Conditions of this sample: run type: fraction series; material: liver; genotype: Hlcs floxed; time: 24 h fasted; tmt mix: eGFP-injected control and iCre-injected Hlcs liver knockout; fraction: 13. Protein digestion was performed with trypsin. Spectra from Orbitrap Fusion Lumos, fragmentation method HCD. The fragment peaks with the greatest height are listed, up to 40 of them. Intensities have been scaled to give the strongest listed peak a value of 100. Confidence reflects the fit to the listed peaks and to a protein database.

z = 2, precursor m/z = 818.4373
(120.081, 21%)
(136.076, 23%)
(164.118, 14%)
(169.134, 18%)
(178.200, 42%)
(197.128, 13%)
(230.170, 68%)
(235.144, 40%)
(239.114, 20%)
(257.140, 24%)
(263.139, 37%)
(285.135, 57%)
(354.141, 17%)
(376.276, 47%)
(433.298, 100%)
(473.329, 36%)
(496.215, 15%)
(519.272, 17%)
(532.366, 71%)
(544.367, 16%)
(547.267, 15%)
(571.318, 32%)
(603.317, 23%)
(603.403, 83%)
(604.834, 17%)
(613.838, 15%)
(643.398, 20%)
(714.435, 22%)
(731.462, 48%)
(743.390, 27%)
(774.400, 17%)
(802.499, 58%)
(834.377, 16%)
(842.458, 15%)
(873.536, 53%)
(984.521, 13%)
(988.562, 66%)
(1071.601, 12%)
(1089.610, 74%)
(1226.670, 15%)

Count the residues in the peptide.
13 amino acid residues.

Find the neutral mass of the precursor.
The calculation (m/z − 1.00728) × 2 returns 1634.860 Da.

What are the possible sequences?
VYFHTDAAQAVGK[+229.1629] (confident, 99%)

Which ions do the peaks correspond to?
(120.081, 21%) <F immonium>
(136.076, 23%) <Y immonium>
(164.118, 14%) <none>
(169.134, 18%) <none>
(178.200, 42%) <none>
(197.128, 13%) <none>
(230.170, 68%) <intact tag>
(235.144, 40%) <a2>
(239.114, 20%) <internal-HT>
(257.140, 24%) <internal-FH-28>
(263.139, 37%) <b2>
(285.135, 57%) <internal-FH>
(354.141, 17%) <internal-HTD>
(376.276, 47%) <y1>
(433.298, 100%) <y2>
(473.329, 36%) <none>
(496.215, 15%) <none>
(519.272, 17%) <a4>
(532.366, 71%) <y3>
(544.367, 16%) <none>
(547.267, 15%) <b4>
(571.318, 32%) <none>
(603.317, 23%) <none>
(603.403, 83%) <y4>
(604.834, 17%) <y10-18^2>
(613.838, 15%) <y10^2>
(643.398, 20%) <none>
(714.435, 22%) <y5-17>
(731.462, 48%) <y5>
(743.390, 27%) <none>
(774.400, 17%) <none>
(802.499, 58%) <y6>
(834.377, 16%) <b7>
(842.458, 15%) <none>
(873.536, 53%) <y7>
(984.521, 13%) <none>
(988.562, 66%) <y8>
(1071.601, 12%) <y9-18>
(1089.610, 74%) <y9>
(1226.670, 15%) <y10>

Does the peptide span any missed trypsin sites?
No missed cleavages.

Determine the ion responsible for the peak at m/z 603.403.
It is y4 at m/z 603.403: the last 4 residues (AVGK), charge 1+.